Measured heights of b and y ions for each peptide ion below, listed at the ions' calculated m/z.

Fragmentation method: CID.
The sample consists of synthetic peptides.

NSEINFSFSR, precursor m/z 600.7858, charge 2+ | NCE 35
mass_to_charge 175.119 | y 1 | ann y1
mass_to_charge 202.082 | y 22 | ann b2
mass_to_charge 262.151 | y 10 | ann y2
mass_to_charge 331.125 | y 37 | ann b3
mass_to_charge 409.219 | y 21 | ann y3
mass_to_charge 435.727 | y 1 | ann y7++
mass_to_charge 444.209 | y 26 | ann b4
mass_to_charge 496.251 | y 50 | ann y4
mass_to_charge 500.248 | y 4 | ann y8++
mass_to_charge 543.764 | y 15 | ann y9++
mass_to_charge 558.252 | y 10 | ann b5
mass_to_charge 643.320 | y 32 | ann y5
mass_to_charge 705.320 | y 16 | ann b6
mass_to_charge 757.363 | y 100 | ann y6
mass_to_charge 792.352 | y 6 | ann b7
mass_to_charge 870.447 | y 70 | ann y7
mass_to_charge 939.421 | y 3 | ann b8
mass_to_charge 999.489 | y 34 | ann y8
mass_to_charge 1026.453 | y 2 | ann b9

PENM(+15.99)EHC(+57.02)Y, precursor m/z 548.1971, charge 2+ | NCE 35
mass_to_charge 182.081 | y 6 | ann y1
mass_to_charge 227.103 | y 12 | ann b2
mass_to_charge 341.146 | y 5 | ann b3
mass_to_charge 342.112 | y 35 | ann y2
mass_to_charge 378.128 | y 13 | ann y5++
mass_to_charge 435.149 | y 7 | ann y6++
mass_to_charge 457.660 | y 100 | ann b7++
mass_to_charge 479.171 | y 15 | ann y3
mass_to_charge 488.181 | y 30 | ann b4
mass_to_charge 499.671 | y 7 | ann y7++
mass_to_charge 608.213 | y 6 | ann y4
mass_to_charge 617.224 | y 38 | ann b5
mass_to_charge 754.282 | y 61 | ann b6
mass_to_charge 755.249 | y 24 | ann y5
mass_to_charge 869.292 | y 40 | ann y6
mass_to_charge 914.313 | y 2 | ann b7
mass_to_charge 998.334 | y 11 | ann y7

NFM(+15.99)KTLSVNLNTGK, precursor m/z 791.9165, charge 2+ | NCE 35
mass_to_charge 262.119 | y 7 | ann b2
mass_to_charge 305.182 | y 9 | ann y3
mass_to_charge 409.154 | y 22 | ann b3
mass_to_charge 419.225 | y 15 | ann y4
mass_to_charge 473.272 | y 10 | ann y9++
mass_to_charge 532.309 | y 12 | ann y5
mass_to_charge 537.249 | y 13 | ann b4
mass_to_charge 587.843 | y 6 | ann y11++
mass_to_charge 638.297 | y 15 | ann b5
mass_to_charge 646.352 | y 48 | ann y6
mass_to_charge 661.361 | y 52 | ann y12++
mass_to_charge 690.353 | y 5 | ann b12++
mass_to_charge 718.864 | y 3 | ann b13++
mass_to_charge 734.895 | y 21 | ann y13++
mass_to_charge 745.420 | y 24 | ann y7
mass_to_charge 751.381 | y 79 | ann b6
mass_to_charge 832.452 | y 76 | ann y8
mass_to_charge 838.413 | y 6 | ann b7
mass_to_charge 937.481 | y 14 | ann b8
mass_to_charge 945.536 | y 56 | ann y9
mass_to_charge 1046.584 | y 100 | ann y10
mass_to_charge 1051.524 | y 7 | ann b9
mass_to_charge 1164.608 | y 10 | ann b10
mass_to_charge 1174.679 | y 34 | ann y11
mass_to_charge 1278.651 | y 6 | ann b11
mass_to_charge 1321.714 | y 8 | ann y12
mass_to_charge 1379.699 | y 5 | ann b12
mass_to_charge 1436.720 | y 1 | ann b13

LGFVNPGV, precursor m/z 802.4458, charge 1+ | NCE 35
mass_to_charge 272.160 | y 18 | ann y3
mass_to_charge 318.181 | y 8 | ann b3
mass_to_charge 386.203 | y 32 | ann y4
mass_to_charge 417.250 | y 6 | ann b4
mass_to_charge 485.272 | y 5 | ann y5
mass_to_charge 531.293 | y 100 | ann b5
mass_to_charge 628.345 | y 11 | ann b6
mass_to_charge 632.340 | y 5 | ann y6
mass_to_charge 685.367 | y 15 | ann b7

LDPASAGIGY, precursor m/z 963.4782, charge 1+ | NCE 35
mass_to_charge 480.245 | y 3 | ann y5
mass_to_charge 555.277 | y 9 | ann b6
mass_to_charge 567.277 | y 5 | ann y6
mass_to_charge 612.299 | y 16 | ann b7
mass_to_charge 725.383 | y 100 | ann b8
mass_to_charge 735.367 | y 36 | ann y8
mass_to_charge 782.404 | y 33 | ann b9
mass_to_charge 850.394 | y 1 | ann y9

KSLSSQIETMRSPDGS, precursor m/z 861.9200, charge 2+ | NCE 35
mass_to_charge 329.218 | y 2 | ann b3
mass_to_charge 375.151 | y 4 | ann y4
mass_to_charge 416.250 | y 2 | ann b4
mass_to_charge 462.183 | y 5 | ann y5
mass_to_charge 503.282 | y 2 | ann b5
mass_to_charge 610.782 | y 1 | ann y11++
mass_to_charge 618.284 | y 15 | ann y6
mass_to_charge 631.341 | y 6 | ann b6
mass_to_charge 674.848 | y 5 | ann b12++
mass_to_charge 723.375 | y 3 | ann b13++
mass_to_charge 744.425 | y 12 | ann b7
mass_to_charge 749.325 | y 11 | ann y7
mass_to_charge 754.357 | y 2 | ann y14++
mass_to_charge 780.888 | y 100 | ann b14++
mass_to_charge 797.872 | y 3 | ann y15++
mass_to_charge 809.399 | y 19 | ann b15++
mass_to_charge 850.372 | y 20 | ann y8
mass_to_charge 873.468 | y 5 | ann b8
mass_to_charge 974.515 | y 3 | ann b9
mass_to_charge 979.415 | y 28 | ann y9
mass_to_charge 1092.499 | y 15 | ann y10
mass_to_charge 1105.556 | y 7 | ann b10
mass_to_charge 1220.558 | y 6 | ann y11
mass_to_charge 1261.657 | y 8 | ann b11
mass_to_charge 1307.590 | y 8 | ann y12
mass_to_charge 1348.689 | y 5 | ann b12
mass_to_charge 1394.622 | y 9 | ann y13
mass_to_charge 1507.706 | y 4 | ann y14
mass_to_charge 1594.738 | y 8 | ann y15

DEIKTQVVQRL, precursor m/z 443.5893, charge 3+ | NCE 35
mass_to_charge 258.169 | y 19 | ann y4++
mass_to_charge 288.203 | y 6 | ann y2
mass_to_charge 307.703 | y 6 | ann y5++
mass_to_charge 358.161 | y 31 | ann b3
mass_to_charge 371.732 | y 3 | ann y6++
mass_to_charge 407.719 | y 28 | ann b7++
mass_to_charge 416.262 | y 100 | ann y3
mass_to_charge 422.256 | y 9 | ann y7++
mass_to_charge 457.253 | y 12 | ann b8++
mass_to_charge 486.256 | y 38 | ann b4
mass_to_charge 515.330 | y 94 | ann y4
mass_to_charge 542.846 | y 47 | ann y9++
mass_to_charge 587.304 | y 12 | ann b5
mass_to_charge 599.333 | y 50 | ann b10++
mass_to_charge 614.398 | y 28 | ann y5
mass_to_charge 715.362 | y 31 | ann b6
mass_to_charge 742.457 | y 3 | ann y6
mass_to_charge 814.430 | y 25 | ann b7
mass_to_charge 843.505 | y 9 | ann y7

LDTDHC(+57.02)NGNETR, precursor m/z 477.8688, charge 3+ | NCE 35
mass_to_charge 175.119 | y 2 | ann y1
mass_to_charge 229.118 | y 12 | ann b2
mass_to_charge 276.167 | y 9 | ann y2
mass_to_charge 330.166 | y 1 | ann b3
mass_to_charge 405.209 | y 8 | ann y3
mass_to_charge 425.677 | y 3 | ann y7++
mass_to_charge 428.666 | y 5 | ann b7++
mass_to_charge 445.193 | y 1 | ann b4
mass_to_charge 457.177 | y 6 | ann b8++
mass_to_charge 494.207 | y 6 | ann y8++
mass_to_charge 514.199 | y 4 | ann b9++
mass_to_charge 519.252 | y 5 | ann y4
mass_to_charge 551.720 | y 4 | ann y9++
mass_to_charge 576.274 | y 6 | ann y5
mass_to_charge 578.720 | y 3 | ann b10++
mass_to_charge 582.252 | y 1 | ann b5
mass_to_charge 602.244 | y 100 | ann y10++
mass_to_charge 629.244 | y 3 | ann b11++
mass_to_charge 659.757 | y 48 | ann y11++